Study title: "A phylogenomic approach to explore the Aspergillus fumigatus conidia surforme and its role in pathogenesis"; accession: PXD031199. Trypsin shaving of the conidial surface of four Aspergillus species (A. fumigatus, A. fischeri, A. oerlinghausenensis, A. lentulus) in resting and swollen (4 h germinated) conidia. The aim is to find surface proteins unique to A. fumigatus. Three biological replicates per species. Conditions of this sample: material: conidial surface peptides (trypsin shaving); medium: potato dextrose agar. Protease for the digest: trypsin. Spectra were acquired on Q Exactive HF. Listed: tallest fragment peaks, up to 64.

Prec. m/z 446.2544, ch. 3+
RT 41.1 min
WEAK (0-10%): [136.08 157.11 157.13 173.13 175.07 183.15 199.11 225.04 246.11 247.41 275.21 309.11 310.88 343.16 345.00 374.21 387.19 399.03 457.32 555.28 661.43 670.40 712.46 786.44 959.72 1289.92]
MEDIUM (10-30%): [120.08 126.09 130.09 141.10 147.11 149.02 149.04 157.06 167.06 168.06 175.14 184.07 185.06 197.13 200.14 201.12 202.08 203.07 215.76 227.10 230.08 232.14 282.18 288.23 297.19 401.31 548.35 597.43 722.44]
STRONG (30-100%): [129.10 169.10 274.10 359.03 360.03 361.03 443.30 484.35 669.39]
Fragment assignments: y1-H2O at 129.10, y1-NH3 at 130.09, y1 at 147.11, a2 at 175.07, b2-H2O at 185.06, b2 at 203.07, a3 at 246.11, b3 at 274.10, y2 at 275.21, int(ALP) at 282.18, int(PAK) at 297.19, b4 at 387.19, y4 at 443.30, b6 at 555.28, y6 at 669.39
Peptide: SDALPAIPEPAKK, very high, 99%
Theoretical neutral mass: 1335.7398 Da
Error: +1.2 ppm
Intensity explained: 28%
Bond coverage: 8 of 12
Neutral mass: 1335.741 Da
Cleavage: one end was not made by the enzyme
Stretches of unproven order: S1-D2, P5-A6, P8-E9, P10-A11